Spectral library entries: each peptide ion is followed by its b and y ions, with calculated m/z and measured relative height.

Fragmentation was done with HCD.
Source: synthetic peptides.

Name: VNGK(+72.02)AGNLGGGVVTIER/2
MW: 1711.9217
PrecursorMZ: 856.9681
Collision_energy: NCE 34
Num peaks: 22
175.119 16 y1
214.119 9 b2
271.140 13 b3
304.162 10 y2
417.246 7 y3
471.256 7 b4
518.293 22 y4
542.293 3 b5
599.315 1 b6
617.362 15 y5
713.358 2 b7
716.430 3 y6
773.452 8 y7
826.442 3 b8
830.473 21 y8
887.495 100 y9
1000.579 38 y10
1114.621 20 y11
1171.643 84 y12
1242.680 81 y13
1442.796 4 y14
1499.818 10 y15

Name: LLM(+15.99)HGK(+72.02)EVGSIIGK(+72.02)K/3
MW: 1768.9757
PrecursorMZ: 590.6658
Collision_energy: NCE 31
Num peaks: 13
147.113 100 y1
227.175 8 b2
347.229 4 y2
374.211 2 b3
404.250 7 y3
498.763 18 b8 2+
517.334 12 y4
630.419 7 y5
717.451 3 y6
768.407 7 b6
774.472 13 y7
873.540 7 y8
1140.572 2 b10

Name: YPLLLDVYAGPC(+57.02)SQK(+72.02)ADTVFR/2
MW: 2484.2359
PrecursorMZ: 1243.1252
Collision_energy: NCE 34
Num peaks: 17
175.119 31 y1
261.123 67 b2
322.187 12 y2
374.207 72 b3
421.256 8 y3
487.292 50 b4
522.303 100 y4
600.376 14 b5
637.330 15 y5
708.367 19 y6
715.403 55 b6
814.471 26 b7
885.928 35 y15 2+
908.484 19 y7
977.534 8 b8
1123.574 24 y9
1437.679 76 y12

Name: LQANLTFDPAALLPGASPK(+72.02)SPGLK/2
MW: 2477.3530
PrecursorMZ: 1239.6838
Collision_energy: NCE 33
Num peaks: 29
147.113 2 y1
242.150 21 b2
260.197 1 y2
313.187 8 b3
317.218 2 y3
414.271 29 y4
427.230 13 b4
501.303 16 y5
540.314 10 b5
641.362 4 b6
701.419 2 y6
788.430 2 b7
798.472 41 y7
885.504 16 y8
903.457 5 b8
956.541 4 y9
1013.563 5 y10
1071.547 1 b10
1110.615 100 y11
1142.584 2 b11
1223.699 18 y12
1255.668 2 b12
1336.783 8 y13
1407.821 6 y14
1478.858 2 y15
1575.911 26 y16
1690.937 4 y17
1838.006 3 y18
1939.053 1 y19

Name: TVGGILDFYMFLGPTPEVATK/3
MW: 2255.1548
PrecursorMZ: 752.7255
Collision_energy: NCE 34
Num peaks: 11
147.113 13 y1
201.123 12 b2
258.145 2 b3
315.166 3 b4
373.208 4 y7 2+
428.250 2 b5
541.334 2 b6
745.409 100 y7
1028.527 5 y19 2+
1414.708 4 b13
1511.760 11 b14

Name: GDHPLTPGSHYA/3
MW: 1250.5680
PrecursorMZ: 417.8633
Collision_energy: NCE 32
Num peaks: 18
173.056 5 b2
204.087 1 b4 2+
239.108 3 y4 2+
253.118 23 y2
310.115 91 b3
311.153 15 b6 2+
316.145 97 y6 2+
359.680 3 b7 2+
366.669 2 y7 2+
390.177 21 y3
407.167 22 b4
477.209 11 y4
520.251 58 b5
534.231 52 y5
540.267 2 y10 2+
621.299 68 b6
631.283 100 y6
732.331 1 y7

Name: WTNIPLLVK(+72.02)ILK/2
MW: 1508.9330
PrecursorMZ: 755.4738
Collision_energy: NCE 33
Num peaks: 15
147.113 3 y1
260.197 3 y2
288.134 18 b2
373.281 3 y3
402.177 32 b3
498.347 6 y8 2+
515.261 4 b4
573.397 14 y4
672.465 7 y5
785.549 8 y6
898.634 5 y7
995.686 100 y8
1108.770 5 y9
1222.813 12 y10
1323.861 6 y11

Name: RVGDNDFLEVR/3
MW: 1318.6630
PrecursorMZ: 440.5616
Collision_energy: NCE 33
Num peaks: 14
175.119 28 y1
256.177 13 b2
258.661 1 y4 2+
274.187 51 y2
313.198 8 b3
329.151 2 b6 2+
403.230 50 y3
428.225 32 b4
516.314 69 y4
542.268 23 b5
657.295 100 b6
663.382 15 y5
778.409 2 y6
804.363 12 b7

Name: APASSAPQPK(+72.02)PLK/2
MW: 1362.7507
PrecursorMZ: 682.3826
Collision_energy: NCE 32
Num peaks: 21
147.113 59 y1
169.097 51 b2
240.134 21 b3
260.197 3 y2
327.166 21 b4
357.250 100 y3
414.198 17 b5
485.235 7 b6
519.303 1 y9 2+
557.366 5 y4
582.288 1 b7
646.864 15 y12 2+
654.419 39 y5
710.347 1 b8
807.400 1 b9
879.530 56 y7
950.567 16 y8
1007.516 2 b10
1037.599 15 y9
1124.631 26 y10
1195.668 14 y11

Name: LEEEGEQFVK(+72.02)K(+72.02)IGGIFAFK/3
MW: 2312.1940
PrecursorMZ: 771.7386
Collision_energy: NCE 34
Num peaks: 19
147.113 74 y1
183.113 4 y3 2+
243.134 29 b2
294.181 28 y2
313.189 5 y5 2+
365.218 24 y3
372.177 8 b3
512.287 26 y4
558.241 6 b5
625.371 6 y5
682.392 18 y6
739.414 100 y7
852.498 56 y8
962.410 18 b8
1052.614 37 y9
1061.479 15 b9
1252.730 25 y10
1261.595 10 b10
1461.711 5 b11

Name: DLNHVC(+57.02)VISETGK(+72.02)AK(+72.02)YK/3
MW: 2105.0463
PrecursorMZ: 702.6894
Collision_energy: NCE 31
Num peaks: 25
147.113 89 y1
229.118 23 b2
291.168 1 y4 2+
310.176 65 y2
343.161 3 b3
391.226 13 y5 2+
419.737 15 y6 2+
470.261 35 y7 2+
480.220 32 b4
510.292 65 y3
578.298 14 y9 2+
579.289 37 b5
581.329 100 y4
634.801 4 b11 2+
634.840 2 y10 2+
781.445 18 y5
838.388 8 b7
838.467 100 y6
939.475 1 y15 2+
939.515 77 y7
996.017 8 y16 2+
1038.504 1 b9
1155.589 61 y9
1268.594 1 b11
1268.673 11 y10

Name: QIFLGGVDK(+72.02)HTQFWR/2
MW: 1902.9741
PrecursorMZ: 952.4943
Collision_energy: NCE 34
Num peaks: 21
175.119 33 y1
242.150 56 b2
361.198 13 y2
389.218 34 b3
508.267 19 y3
537.778 7 y7 2+
595.291 3 y8 2+
636.325 17 y4
673.336 4 y10 2+
701.847 11 y11 2+
737.373 37 y5
758.389 11 y12 2+
831.923 10 y13 2+
874.432 41 y6
1074.548 52 y7
1189.575 40 y8
1288.643 11 y9
1345.665 26 y10
1402.686 100 y11
1515.770 35 y12
1662.839 39 y13

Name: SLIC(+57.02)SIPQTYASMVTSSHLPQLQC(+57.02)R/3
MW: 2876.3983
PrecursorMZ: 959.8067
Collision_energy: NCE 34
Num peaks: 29
175.119 10 y1
201.123 31 b2
314.207 16 b3
335.150 4 y2
463.208 6 y3
474.238 4 b4
561.270 11 b5
576.292 7 y4
704.351 6 y5
801.404 100 y6
822.403 3 y14 2+
857.922 2 y15 2+
914.488 20 y7
939.453 2 y16 2+
989.977 10 y17 2+
1051.547 14 y8
1054.007 3 y18 2+
1102.533 41 y19 2+
1138.579 10 y9
1202.591 2 y21 2+
1225.611 18 y10
1282.606 3 y22 2+
1326.658 31 y11
1425.727 19 y12
1556.767 8 y13
1643.799 18 y14
1714.836 8 y15
1877.900 5 y16
1978.947 2 y17